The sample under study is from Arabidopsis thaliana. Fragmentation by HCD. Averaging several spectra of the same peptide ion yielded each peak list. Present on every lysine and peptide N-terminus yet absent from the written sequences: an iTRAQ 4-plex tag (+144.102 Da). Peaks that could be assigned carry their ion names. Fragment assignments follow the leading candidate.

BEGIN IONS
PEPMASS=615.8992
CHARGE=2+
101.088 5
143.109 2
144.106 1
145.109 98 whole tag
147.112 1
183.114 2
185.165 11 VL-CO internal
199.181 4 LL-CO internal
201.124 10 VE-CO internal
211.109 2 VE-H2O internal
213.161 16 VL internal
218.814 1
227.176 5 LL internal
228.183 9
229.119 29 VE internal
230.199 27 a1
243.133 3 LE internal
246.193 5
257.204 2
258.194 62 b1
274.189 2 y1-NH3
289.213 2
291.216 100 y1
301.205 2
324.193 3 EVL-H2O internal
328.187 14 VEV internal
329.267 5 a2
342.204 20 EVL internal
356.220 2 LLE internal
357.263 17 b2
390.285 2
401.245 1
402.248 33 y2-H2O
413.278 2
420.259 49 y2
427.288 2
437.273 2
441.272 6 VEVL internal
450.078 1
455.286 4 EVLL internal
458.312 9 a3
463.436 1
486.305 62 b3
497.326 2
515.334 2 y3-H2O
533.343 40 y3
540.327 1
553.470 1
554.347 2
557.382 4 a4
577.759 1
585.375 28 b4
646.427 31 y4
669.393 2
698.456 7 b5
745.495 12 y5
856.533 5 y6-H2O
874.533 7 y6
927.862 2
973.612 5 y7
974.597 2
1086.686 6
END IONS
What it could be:
- LVEVLLEK	confident
Mods: only the fixed ones; Calculated monoisotopic mass: 1229.7839 Da; Share of listed intensity explained: 92%; Cleavages seen: 7 of 7; Species: Arabidopsis thaliana; Residues the ladder does not order: none